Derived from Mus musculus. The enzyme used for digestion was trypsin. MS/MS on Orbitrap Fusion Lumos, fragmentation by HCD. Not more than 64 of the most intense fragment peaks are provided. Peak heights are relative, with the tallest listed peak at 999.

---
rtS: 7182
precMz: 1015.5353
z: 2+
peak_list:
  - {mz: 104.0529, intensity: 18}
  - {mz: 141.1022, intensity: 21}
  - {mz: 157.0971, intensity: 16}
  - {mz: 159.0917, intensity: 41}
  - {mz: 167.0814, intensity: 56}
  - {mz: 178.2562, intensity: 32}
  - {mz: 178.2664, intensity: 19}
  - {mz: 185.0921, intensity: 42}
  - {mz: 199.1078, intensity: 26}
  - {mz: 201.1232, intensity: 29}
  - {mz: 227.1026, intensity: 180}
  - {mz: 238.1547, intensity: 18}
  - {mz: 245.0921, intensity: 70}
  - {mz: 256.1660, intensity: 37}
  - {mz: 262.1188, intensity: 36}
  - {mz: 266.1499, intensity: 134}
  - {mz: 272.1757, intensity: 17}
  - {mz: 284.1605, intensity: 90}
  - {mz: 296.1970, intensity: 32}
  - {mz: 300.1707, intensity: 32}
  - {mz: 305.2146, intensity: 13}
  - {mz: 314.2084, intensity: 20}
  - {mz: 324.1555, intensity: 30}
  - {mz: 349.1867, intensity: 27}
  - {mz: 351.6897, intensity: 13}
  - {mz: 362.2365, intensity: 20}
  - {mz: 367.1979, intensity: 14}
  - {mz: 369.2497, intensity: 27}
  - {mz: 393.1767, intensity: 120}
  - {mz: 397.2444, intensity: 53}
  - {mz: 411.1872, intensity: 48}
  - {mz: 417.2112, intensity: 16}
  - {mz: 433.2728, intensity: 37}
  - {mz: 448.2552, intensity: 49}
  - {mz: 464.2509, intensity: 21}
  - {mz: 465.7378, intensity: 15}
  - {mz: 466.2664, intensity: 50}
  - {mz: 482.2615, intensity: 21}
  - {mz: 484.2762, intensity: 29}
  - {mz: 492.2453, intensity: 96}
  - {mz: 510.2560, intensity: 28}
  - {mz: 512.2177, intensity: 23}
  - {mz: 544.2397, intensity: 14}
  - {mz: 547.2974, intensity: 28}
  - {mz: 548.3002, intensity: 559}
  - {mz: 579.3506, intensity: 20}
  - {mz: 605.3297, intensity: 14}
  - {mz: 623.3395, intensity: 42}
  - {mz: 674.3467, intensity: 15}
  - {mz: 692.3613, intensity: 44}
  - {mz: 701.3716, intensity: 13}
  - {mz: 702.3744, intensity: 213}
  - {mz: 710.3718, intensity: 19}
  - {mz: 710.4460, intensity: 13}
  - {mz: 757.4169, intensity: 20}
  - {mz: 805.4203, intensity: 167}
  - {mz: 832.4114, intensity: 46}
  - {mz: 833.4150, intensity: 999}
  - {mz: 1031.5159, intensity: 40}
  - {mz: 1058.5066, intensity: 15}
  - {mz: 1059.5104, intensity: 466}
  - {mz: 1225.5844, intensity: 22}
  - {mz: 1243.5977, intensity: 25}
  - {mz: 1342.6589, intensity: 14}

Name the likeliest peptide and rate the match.
(tmtpro)-GADPGMPEPSVLSLLWG
Probability correct: 99%
Could also be: none

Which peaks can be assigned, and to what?
imm. M at 104.0529 | int PS-CO at 157.0971 | imm. W at 159.0917 | int PS-H2O at 167.0814 | int PS at 185.0921 | int PE-CO at 199.1078 | int LS at 201.1232 | int PE at 227.1026 | y(2) at 262.1188 | int PSV-H2O at 266.1499 | int LW-CO at 272.1757 | int PSV at 284.1605 | int LSL-H2O at 296.1970 | int LW at 300.1707 | whole tag at 305.2146 | int LSL at 314.2084 | int PEP at 324.1555 | b(1) at 362.2365 | int PSVL at 397.2444 | int PEPS at 411.1872 | b(2) at 433.2728 | int PSVLS at 484.2762 | int PEPSV at 510.2560 | int PGMPE at 512.2177 | b(3) at 548.3002 | int PEPSVL at 623.3395 | b(5) at 702.3744 | a(6) at 805.4203 | b(6) at 833.4150 | a(8) at 1031.5159 | b(8) at 1059.5104 | b(10)-H2O at 1225.5844 | b(10) at 1243.5977 | b(11) at 1342.6589

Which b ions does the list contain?
b1, b2, b3, b5, b6, b8, b10 and b11.

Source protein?
Mitochondrial import receptor subunit TOM7 homolog (Tomm7, Q9D173), residues 39 to 55.

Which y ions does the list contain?
y2.

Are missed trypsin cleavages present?
No missed sites.